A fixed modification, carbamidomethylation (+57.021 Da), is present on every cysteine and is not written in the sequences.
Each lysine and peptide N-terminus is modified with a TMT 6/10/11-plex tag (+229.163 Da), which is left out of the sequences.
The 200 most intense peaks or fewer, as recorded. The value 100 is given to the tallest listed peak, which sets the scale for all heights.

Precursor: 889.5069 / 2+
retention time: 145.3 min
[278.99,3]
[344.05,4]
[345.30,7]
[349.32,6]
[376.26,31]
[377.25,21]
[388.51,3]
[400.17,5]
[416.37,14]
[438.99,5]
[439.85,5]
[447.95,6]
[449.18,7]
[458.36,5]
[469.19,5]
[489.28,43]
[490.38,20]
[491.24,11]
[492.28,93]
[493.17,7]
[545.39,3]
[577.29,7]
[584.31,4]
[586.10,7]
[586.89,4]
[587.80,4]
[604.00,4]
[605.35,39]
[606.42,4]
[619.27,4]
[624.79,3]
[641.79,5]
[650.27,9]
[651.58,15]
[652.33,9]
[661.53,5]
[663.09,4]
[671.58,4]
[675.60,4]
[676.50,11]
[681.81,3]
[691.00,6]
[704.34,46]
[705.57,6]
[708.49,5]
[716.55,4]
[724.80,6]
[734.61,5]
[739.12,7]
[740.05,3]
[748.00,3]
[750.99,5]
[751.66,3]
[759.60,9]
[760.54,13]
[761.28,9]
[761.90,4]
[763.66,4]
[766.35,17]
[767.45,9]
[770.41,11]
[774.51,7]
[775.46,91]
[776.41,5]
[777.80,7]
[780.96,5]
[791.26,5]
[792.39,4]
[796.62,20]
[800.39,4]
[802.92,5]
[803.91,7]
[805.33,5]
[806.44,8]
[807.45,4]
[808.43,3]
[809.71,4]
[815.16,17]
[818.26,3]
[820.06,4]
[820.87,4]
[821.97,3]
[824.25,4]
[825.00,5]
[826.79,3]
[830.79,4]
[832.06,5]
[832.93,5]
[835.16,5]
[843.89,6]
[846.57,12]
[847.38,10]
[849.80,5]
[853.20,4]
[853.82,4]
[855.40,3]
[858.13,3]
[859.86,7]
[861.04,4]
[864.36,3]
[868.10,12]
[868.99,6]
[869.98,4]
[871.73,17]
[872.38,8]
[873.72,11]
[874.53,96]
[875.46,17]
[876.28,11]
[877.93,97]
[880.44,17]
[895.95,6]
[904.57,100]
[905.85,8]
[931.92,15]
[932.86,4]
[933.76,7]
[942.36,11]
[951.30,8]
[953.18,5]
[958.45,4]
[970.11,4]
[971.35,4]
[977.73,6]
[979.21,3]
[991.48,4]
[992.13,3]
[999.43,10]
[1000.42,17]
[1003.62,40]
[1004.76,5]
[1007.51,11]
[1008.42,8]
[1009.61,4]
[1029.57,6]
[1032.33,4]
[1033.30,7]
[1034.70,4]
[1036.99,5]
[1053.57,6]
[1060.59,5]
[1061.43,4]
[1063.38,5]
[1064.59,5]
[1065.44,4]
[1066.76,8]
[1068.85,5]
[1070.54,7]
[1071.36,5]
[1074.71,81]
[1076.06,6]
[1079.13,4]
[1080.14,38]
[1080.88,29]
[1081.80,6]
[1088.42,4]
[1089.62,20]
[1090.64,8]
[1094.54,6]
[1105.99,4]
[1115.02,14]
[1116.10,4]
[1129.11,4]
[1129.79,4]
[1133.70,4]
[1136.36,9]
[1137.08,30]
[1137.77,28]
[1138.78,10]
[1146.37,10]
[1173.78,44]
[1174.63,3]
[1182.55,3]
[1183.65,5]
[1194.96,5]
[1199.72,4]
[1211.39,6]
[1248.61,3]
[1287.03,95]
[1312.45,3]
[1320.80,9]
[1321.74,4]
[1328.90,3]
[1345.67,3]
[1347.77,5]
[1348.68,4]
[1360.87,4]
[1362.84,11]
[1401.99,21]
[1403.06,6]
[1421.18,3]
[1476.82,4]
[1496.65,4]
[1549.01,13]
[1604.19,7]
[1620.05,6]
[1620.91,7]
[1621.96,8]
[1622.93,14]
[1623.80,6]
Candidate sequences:
1. FDLVAVPVYELQR	secure, 99%
Chemical formula: C81[13C]4H133N18[15N]O22 | Precursor mass error: +0.9 ppm | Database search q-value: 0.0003 | From protein: Serine/Threonine kinase domain protein (PAPYR_7838, A0ABQ8UHK3) | Position in protein: 343-355 | Taxon: Paratrimastix pyriformis | Observed mass: 1776.999 Da | Order not shown by the fragments: P7-V8, L11-R13
Peak labels:
- a(1), 349.32
- b(1), 377.25
- y(3), 416.37
- b(2), 492.28
- b(2) 13C, 493.17
- y(4), 545.39
- b(3), 605.35
- b(3) 13C, 606.42
- a(4), 676.50
- b(4), 704.34
- y(5), 708.49
- b(5), 775.46
- b(5) 13C, 776.41
- a(6), 846.57
- b(6), 874.53
- b(6) 13C, 875.46
- p-H2O²⁺, 880.44
- y(7), 904.57
- y(8), 1003.62
- y(8) 13C, 1004.76
- y(9), 1074.71
- y(10), 1173.78
- y(10) 13C, 1174.63
- b(10), 1362.84

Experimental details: The sample analysed here came from Paratrimastix pyriformis. Recorded for this sample: material: cells; tmt channels: differential centrifugation subcellular fractions (LOPIT). The protease used was trypsin. The instrument in this experiment was Orbitrap Fusion; ions were fragmented by CID. Low-resolution MS/MS; allow 0.5 m/z on fragment masses.